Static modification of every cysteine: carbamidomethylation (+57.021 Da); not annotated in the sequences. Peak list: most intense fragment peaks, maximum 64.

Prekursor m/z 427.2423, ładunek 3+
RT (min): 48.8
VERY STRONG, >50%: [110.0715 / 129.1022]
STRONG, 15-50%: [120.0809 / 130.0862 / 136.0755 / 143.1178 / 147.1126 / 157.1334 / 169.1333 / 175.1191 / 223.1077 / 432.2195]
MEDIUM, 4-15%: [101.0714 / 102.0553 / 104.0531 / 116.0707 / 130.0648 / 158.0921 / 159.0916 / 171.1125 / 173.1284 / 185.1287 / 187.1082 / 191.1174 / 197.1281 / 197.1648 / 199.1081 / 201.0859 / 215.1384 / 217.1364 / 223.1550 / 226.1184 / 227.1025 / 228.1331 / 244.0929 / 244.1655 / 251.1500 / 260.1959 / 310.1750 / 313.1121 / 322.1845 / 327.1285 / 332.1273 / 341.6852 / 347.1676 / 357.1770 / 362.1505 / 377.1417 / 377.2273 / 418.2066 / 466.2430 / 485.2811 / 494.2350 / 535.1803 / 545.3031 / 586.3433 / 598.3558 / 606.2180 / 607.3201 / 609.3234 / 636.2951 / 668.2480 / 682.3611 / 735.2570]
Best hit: KIGDALHIGGGNK
Match confidence: 90%
Calculated mass: 1278.7044 Da; Error: +0.5 ppm; Share of listed intensity explained: 40%; Source protein: Dehydrin HIRD11 (HIRD11, Q9SLJ2); Location: 7-19; Measured neutral mass: 1278.705 Da; Cleavage: one end was not made by the enzyme; Stretches of unproven order: K1-L6, G9-N12
What each peak is: y1-H2O at 129.10, imm. H at 110.07, y1 at 147.11, y1-NH3 at 130.09, y5 at 432.22, y6 at 545.30, GDA internal at 244.09, y7 at 682.36, y7++ at 341.69, ALH internal at 322.18, IGG internal at 228.13, IGDA internal at 357.18, b6 at 598.36, b4-NH3++ at 199.11

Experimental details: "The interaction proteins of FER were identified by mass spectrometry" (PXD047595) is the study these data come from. Material from Arabidopsis thaliana was analysed. Recorded for this sample: genotype: FER-GFP transgenic; treatment: FER-GFP pull-down. The proteins had been digested by trypsin. The fragmentation method was HCD, and the measurements were made on Q Exactive Plus.